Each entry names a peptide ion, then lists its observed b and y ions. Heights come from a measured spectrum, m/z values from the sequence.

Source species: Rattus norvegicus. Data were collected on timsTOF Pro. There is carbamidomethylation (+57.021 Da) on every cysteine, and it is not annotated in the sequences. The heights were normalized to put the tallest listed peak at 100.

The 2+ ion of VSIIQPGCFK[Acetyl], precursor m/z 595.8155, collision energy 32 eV
650.297 / 100 y5+
336.192 / 42 y2+
695.409 / 32 b7+
778.355 / 32 y6+
1002.508 / 28 b9+
496.222 / 28 y3+
638.387 / 26 b6+
553.244 / 23 y4+
541.334 / 21 b5+
300.192 / 20 b3+
413.276 / 17 b4+
855.439 / 17 b8+
1004.523 / 11 y8+
891.439 / 11 y7+

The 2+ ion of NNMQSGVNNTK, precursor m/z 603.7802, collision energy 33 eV
719.368 / 100 y7+
847.427 / 85 y8+
575.315 / 83 y5+
476.246 / 66 y4+
632.336 / 54 y6+
959.400 / 50 b9+
362.203 / 40 y3+
978.467 / 8 y9+

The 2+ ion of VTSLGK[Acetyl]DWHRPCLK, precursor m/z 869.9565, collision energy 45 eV
673.381 / 100 y5+
517.280 / 64 y4+
929.473 / 58 b8+
743.393 / 56 b7+
420.228 / 49 y3+
628.366 / 49 b6+
1338.674 / 46 y10+
1222.633 / 41 b10+
1111.547 / 40 y8+
1066.532 / 39 b9+
996.520 / 38 y7+
810.440 / 33 y6+
1281.652 / 26 y9+

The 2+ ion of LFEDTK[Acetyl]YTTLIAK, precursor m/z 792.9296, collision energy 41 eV
809.477 / 100 y7+
261.160 / 47 b2+
646.413 / 43 y6+
545.366 / 40 y5+
218.150 / 38 y2+
776.383 / 33 b6+
444.318 / 30 y4+
1195.657 / 28 y10+
979.582 / 27 y8+
505.229 / 20 b4+
1080.630 / 20 y9+
606.277 / 19 b5+
1254.625 / 18 b10+
1324.699 / 11 y11+
1141.541 / 9 b9+